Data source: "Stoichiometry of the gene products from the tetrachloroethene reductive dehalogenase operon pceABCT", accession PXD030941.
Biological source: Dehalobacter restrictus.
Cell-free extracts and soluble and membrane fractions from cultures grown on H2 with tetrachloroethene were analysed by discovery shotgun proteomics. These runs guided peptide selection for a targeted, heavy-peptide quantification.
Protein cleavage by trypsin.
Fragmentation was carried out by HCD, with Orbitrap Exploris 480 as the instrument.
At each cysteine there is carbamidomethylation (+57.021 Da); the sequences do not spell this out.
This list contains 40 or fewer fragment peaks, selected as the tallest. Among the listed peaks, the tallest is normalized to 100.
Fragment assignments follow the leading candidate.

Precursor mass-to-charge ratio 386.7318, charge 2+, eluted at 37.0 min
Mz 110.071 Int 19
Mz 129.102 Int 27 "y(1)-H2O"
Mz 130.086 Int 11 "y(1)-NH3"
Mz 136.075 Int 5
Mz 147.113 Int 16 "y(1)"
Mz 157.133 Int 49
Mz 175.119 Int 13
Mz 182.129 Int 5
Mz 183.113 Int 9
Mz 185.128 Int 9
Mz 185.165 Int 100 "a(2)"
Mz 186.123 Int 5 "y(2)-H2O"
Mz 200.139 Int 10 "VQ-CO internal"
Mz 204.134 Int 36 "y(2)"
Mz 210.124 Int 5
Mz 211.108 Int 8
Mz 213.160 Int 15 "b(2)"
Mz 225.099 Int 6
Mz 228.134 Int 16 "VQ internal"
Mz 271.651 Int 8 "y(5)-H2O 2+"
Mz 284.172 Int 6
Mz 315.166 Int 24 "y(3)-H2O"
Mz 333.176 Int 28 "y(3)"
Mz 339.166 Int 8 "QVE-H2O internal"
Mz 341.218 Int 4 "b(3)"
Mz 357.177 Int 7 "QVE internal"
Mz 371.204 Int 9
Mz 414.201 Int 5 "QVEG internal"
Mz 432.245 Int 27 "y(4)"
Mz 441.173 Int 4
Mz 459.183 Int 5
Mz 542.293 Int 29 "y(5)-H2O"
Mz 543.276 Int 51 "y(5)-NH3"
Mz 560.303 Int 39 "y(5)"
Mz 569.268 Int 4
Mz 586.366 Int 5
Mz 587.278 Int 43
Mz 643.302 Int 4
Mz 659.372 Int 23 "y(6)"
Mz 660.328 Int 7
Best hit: LVQVEGK
Estimated confidence: almost certain, 99%
Mods: none
Calculated mass: 771.4491 Da
Precursor error: -0.0 ppm
Share of listed intensity explained: 69%
Bond coverage: 6 of 6
From protein: Elongation factor G (GQ588_08695, A0A857DHC2)
Protein positions: 451-457
Species: Dehalobacter restrictus
Neutral mass: 771.449 Da